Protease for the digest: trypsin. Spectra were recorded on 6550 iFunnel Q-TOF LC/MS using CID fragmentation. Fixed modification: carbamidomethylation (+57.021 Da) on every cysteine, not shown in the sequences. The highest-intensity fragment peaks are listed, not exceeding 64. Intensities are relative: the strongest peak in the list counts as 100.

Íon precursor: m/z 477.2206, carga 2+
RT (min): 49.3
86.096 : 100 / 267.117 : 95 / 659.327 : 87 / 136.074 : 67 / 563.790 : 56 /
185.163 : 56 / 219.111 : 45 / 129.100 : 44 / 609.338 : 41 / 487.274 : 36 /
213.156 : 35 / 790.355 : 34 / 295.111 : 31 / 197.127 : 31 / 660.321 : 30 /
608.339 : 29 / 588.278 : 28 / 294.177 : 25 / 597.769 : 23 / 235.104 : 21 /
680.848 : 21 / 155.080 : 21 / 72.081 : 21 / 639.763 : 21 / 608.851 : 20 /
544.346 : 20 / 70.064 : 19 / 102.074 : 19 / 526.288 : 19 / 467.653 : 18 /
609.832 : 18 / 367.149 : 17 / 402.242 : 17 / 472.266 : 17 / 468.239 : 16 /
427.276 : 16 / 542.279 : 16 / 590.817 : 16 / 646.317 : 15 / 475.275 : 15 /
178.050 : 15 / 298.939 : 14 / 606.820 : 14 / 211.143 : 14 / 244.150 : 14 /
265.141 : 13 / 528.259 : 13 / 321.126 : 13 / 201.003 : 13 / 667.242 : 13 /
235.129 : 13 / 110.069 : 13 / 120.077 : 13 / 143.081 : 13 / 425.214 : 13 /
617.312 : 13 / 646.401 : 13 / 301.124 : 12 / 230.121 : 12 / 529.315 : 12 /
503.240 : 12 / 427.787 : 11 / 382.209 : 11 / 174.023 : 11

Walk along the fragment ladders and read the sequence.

Given a precursor m/z of 477.2206 and a charge of 2+, the neutral mass equals 952.427 Da.

The y ions, taken from the C-terminus, build up from water plus a proton (19.018):
y2 294.177: +275.159 = possibly F + K (order not shown)
y3 425.214: +131.037 = M
y4 588.278: +163.064 = Y
y5 659.327: +71.049 = A
y6 790.355: +131.028 = M
Mass difference, last y ion to MH+: 163.08 = Y

That gives YMAYM[gap 275.159]; these steps do not settle the rest.

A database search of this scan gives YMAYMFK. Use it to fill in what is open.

275.159 = FK (calculated 275.163)
The peptide's calculated mass is 952.419 Da.

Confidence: firm, 99%
Matched peaks:
m/z 294.177: y2
m/z 425.214: y3
m/z 588.278: y4
m/z 659.327: y5
m/z 790.355: y6
m/z 295.111: b2
m/z 129.100: y1-H2O
m/z 267.117: a2
m/z 120.077: imm F
m/z 136.074: imm Y